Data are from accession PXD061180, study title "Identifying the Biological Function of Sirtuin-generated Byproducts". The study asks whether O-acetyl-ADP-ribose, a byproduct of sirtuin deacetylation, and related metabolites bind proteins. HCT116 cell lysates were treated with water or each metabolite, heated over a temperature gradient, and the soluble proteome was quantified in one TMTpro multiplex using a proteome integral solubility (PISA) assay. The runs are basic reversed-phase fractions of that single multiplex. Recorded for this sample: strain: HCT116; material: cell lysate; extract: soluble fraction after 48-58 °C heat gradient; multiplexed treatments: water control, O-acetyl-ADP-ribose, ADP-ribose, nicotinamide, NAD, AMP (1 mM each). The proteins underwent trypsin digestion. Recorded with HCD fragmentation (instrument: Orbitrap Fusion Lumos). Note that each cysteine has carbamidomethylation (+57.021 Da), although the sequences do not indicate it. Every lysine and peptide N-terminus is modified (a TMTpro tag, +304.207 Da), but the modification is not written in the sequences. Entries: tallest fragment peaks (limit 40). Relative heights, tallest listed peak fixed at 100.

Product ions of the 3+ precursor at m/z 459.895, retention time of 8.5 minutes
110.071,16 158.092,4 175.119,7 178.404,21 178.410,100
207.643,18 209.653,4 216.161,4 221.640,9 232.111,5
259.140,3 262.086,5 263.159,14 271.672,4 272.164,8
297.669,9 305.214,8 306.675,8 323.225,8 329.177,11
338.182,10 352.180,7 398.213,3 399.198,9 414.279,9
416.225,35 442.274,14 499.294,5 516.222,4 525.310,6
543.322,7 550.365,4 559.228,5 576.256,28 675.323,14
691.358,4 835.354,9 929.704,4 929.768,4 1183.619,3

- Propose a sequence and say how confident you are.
  HTCVCPSGR
Probability correct: 0.99

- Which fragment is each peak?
  110.071 = imm H, 158.092 = y1-NH3, 175.119 = y1, 221.640 = b1²⁺, 262.086 = TC internal, 263.159 = b2-H2O²⁺, 272.164 = b2²⁺, 305.214 = cleaved tag, 352.180 = b3²⁺, 398.213 = y4-H2O, 399.198 = y4-NH3, 414.279 = a1, 416.225 = y4, 442.274 = b1, 525.310 = b2-H2O, 543.322 = b2, 559.228 = y5-NH3, 576.256 = y5, 675.323 = y6, 835.354 = y7

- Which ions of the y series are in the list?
  y1, y4, y5, y6 and y7.

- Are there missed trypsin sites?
  Zero.

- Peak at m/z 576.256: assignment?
  m/z: 576.256 | Ion: y5 | Description: the last 5 residues (CPSGR), charge 1+